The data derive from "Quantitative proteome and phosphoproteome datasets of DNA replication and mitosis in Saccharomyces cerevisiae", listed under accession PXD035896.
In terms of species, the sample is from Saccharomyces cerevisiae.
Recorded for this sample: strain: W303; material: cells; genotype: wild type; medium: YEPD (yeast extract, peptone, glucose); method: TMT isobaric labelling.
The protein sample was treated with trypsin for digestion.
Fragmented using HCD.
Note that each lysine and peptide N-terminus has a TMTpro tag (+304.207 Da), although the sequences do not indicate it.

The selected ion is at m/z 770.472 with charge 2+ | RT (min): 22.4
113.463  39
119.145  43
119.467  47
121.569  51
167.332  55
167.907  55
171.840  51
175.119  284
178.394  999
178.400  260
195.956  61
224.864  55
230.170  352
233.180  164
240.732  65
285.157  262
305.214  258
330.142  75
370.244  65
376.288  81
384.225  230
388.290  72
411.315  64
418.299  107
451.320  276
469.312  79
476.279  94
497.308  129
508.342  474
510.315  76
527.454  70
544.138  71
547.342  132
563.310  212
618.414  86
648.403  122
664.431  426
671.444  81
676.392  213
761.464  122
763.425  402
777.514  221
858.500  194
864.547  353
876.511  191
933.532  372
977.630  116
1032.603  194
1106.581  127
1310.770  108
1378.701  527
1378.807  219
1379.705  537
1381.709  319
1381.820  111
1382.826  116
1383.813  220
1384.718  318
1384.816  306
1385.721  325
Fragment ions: 451.320 = y1 +K | 508.342 = y2 +G | 664.431 = y4 +GV | 777.514 = y5 +I | 864.547 = y6 +S | 977.630 = y7 +I | 476.279 = b2 +GN | 563.310 = b3 +S | 676.392 = b4 +I | 763.425 = b5 +S | 876.511 = b6 +I | 933.532 = b7 +G | 1032.603 = b8 +V | 858.500 = b6-H2O | 648.403 = a4 | 761.464 = precursor-H2O(2+) | 305.214 = whole tag
Best hit: GNSISIGVGK (near certain)
Mods: only the fixed ones
Share of listed intensity explained: 36%
Source protein: Large ribosomal subunit protein uL1m (MRPL1, Q04599)
Taxon: Saccharomyces cerevisiae
Measured neutral mass: 1538.929 Da
Stretches of unproven order: G1-N2